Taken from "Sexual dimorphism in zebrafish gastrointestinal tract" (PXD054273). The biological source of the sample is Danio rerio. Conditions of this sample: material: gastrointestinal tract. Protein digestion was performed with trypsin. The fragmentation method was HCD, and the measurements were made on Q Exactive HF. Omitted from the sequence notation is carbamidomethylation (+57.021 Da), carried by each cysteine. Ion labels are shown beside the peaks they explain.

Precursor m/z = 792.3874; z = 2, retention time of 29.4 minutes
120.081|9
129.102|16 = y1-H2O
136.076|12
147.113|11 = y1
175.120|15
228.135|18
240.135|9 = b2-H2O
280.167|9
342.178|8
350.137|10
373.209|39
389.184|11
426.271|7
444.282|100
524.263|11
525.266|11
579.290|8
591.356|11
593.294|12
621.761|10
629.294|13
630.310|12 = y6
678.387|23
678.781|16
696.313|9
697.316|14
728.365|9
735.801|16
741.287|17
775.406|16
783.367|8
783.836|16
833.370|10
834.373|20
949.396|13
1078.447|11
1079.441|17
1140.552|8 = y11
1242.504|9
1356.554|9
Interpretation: EKWGPNELPAEEGK
Conf.: 0.60
Next best: none close